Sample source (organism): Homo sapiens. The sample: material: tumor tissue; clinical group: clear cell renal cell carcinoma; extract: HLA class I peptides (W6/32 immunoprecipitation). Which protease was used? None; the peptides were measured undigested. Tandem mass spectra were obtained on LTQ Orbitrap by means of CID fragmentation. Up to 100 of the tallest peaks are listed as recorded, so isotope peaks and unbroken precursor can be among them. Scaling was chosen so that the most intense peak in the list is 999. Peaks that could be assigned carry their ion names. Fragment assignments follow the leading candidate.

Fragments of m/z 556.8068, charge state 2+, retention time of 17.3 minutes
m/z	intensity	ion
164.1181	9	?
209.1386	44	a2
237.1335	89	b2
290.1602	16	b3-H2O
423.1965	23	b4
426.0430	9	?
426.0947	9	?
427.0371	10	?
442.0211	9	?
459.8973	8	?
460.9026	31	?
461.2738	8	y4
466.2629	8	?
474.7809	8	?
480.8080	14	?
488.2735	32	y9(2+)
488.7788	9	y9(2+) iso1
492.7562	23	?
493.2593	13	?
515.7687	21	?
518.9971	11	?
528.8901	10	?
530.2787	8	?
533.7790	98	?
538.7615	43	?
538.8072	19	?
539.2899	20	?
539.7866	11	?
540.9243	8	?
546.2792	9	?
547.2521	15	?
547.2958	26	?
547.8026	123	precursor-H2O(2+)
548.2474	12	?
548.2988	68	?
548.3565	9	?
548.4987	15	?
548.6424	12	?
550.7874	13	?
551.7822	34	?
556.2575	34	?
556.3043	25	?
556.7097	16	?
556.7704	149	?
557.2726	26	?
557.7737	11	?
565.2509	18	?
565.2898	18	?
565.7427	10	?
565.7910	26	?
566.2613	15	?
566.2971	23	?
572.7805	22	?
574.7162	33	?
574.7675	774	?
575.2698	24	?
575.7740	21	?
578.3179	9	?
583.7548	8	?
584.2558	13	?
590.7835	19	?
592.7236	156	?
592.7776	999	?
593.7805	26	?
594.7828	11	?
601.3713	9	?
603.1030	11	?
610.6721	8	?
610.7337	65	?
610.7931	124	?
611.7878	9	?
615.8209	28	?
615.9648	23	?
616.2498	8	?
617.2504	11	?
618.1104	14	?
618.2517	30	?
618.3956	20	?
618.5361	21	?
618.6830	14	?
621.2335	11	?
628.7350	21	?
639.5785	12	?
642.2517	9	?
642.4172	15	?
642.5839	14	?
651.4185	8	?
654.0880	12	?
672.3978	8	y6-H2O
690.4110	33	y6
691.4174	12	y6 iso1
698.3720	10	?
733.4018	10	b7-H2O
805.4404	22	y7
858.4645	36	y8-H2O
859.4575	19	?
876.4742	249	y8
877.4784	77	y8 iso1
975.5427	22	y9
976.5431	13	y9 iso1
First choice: HVADTKVNTK
How sure: 90%
Also possible: none
Modifications: none; Theoretical neutral mass: 1111.5986 Da; Matched intensity: 19%; Measured neutral mass: 1111.599 Da; Order taken from the database: T5-K6, V7-K10